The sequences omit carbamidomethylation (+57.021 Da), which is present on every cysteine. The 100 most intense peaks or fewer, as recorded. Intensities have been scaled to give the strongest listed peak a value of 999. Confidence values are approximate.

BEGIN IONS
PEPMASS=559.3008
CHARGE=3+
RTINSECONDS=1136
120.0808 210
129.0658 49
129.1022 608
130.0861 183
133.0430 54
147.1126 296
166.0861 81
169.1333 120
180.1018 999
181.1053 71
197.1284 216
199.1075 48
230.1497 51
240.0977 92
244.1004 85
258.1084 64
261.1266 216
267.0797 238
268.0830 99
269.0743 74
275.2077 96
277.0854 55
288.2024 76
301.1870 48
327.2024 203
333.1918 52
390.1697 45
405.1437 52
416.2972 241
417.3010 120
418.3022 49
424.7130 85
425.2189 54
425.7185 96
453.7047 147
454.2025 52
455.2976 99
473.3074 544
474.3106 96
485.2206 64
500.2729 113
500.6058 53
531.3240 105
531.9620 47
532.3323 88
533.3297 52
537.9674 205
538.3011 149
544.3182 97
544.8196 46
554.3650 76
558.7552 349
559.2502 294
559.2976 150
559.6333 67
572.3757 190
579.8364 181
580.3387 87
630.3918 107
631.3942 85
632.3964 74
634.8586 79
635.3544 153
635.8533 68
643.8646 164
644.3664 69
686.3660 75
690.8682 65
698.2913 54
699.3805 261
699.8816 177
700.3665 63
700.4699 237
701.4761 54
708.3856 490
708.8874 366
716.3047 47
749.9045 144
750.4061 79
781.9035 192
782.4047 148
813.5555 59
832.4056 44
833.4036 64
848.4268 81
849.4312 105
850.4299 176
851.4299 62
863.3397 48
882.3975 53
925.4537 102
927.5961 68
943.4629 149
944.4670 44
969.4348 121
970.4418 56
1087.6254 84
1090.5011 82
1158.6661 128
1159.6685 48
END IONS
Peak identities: 147.1126 is y1, 275.2077 is y2, 473.3074 is y4, 572.3757 is y5, 700.4699 is y6, 813.5555 is y7, 927.5961 is y8, 1087.6254 is y9, 544.3182 is y9²⁺, 1158.6661 is y10, 579.8364 is y10²⁺, 643.8646 is y11²⁺, 708.3856 is y12²⁺, 781.9035 is y13²⁺, 261.1266 is b2, 390.1697 is b3, 863.3397 is b7, 129.1022 is y1-H2O, 130.0861 is y1-NH3, 455.2976 is y4-H2O, 554.3650 is y5-H2O, 634.8586 is y11-H2O²⁺, 635.3544 is y11-NH3²⁺, 699.3805 is y12-H2O²⁺, 749.9045 is y13-CH4SO²⁺, 197.1284 is b2-CH4SO, 537.9674 is precursor-CH4SO³⁺, 559.2976 is precursor³⁺, 327.2024 is internal PTK, 405.1437 is internal M[Oxidation]EQ, 133.0430 is imm C(cam), 474.3106 is y4 13C, 538.3011 is precursor-CH4SO³⁺ 13C, 544.8196 is y9²⁺ 13C, 559.6333 is precursor³⁺ 13C, 580.3387 is y10²⁺ 13C, 635.8533 is y11-NH3²⁺ 13C, 644.3664 is y11²⁺ 13C, 699.8816 is y12-H2O²⁺ 13C, 701.4761 is y6 13C, 708.8874 is y12²⁺ 13C, 750.4061 is y13-CH4SO²⁺ 13C, 782.4047 is y13²⁺ 13C, 1159.6685 is y10 13C
Likeliest peptide: LM[Oxidation]EQACNIKVPTKK 0.99
Modifications: oxidation on M2; Calculated monoisotopic mass: 1674.8797 Da; Precursor error: +0.5 ppm; Intensity explained: 53%; Backbone bonds with an ion: 12 of 13; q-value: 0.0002; Organism: Homo sapiens; Precursor neutral mass: 1674.881 Da

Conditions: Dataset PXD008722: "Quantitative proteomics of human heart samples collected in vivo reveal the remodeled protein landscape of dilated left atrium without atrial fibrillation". The sample was taken from Homo sapiens. Recorded for this sample: material: right atrium biopsy; clinical group: mitral valve regurgitation; fraction: 1. The proteins had been digested by trypsin. Note that the data were acquired on Q Exactive with HCD fragmentation.